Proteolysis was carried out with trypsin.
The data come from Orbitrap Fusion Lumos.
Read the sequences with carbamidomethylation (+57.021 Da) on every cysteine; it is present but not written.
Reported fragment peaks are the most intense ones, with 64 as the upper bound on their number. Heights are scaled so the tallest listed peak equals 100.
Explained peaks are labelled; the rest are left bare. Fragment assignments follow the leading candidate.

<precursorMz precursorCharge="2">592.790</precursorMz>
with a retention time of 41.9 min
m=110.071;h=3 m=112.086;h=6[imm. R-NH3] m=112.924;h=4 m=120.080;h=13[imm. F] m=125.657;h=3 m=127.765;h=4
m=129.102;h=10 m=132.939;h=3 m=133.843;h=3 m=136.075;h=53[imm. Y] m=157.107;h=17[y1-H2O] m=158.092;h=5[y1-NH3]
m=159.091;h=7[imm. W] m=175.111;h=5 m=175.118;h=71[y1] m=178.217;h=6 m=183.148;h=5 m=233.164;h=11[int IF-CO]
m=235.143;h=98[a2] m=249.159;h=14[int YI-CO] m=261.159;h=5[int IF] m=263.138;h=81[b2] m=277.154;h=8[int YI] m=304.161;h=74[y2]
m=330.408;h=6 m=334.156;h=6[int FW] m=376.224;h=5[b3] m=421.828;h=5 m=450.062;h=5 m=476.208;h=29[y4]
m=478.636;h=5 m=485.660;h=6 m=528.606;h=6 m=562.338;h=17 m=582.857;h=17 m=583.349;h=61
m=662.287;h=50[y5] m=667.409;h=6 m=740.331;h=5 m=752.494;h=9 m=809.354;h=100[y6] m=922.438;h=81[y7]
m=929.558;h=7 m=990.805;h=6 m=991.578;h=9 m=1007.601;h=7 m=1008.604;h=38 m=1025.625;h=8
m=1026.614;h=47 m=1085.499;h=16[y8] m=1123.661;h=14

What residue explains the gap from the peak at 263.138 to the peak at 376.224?
Gap: 113.086 | Match: leucine or isoleucine (L/I) | Residue mass: 113.084

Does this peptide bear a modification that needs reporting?
No, nothing to report.

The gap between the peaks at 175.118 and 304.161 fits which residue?
Gap of 129.043 observed, consistent with residue mass 129.043 for glutamate (E).

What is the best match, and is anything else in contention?
1. VYIFWGDER	high, 99%

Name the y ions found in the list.
y1, y2, y4, y5, y6, y7 and y8.

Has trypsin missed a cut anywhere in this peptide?
It has none.